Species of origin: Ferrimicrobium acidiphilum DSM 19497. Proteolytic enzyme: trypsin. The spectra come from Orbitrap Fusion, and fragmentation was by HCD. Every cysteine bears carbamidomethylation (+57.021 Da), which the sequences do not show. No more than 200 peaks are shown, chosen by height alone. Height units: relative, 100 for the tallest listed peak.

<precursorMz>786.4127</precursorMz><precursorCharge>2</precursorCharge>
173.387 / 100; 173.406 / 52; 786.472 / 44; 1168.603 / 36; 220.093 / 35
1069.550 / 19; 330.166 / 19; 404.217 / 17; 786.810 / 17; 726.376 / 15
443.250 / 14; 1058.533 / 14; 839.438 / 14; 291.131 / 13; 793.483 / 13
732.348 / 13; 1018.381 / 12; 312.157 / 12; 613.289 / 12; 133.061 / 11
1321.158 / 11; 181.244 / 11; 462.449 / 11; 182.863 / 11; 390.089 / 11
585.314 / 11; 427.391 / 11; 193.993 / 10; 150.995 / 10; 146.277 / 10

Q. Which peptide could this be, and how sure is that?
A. LDTIIEDPTAVLASN
Conf.: 99%

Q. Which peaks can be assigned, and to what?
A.
ion	m/z
y1	133.061
y2	220.093
y3	291.131
b3-H2O	312.157
b3	330.166
y4	404.217
b4	443.250
b10	1069.550
b11	1168.603

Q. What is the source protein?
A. 3-hydroxybutyryl-CoA dehydrogenase (fadB21, A0A0D8FYK9), residues 103 to 117.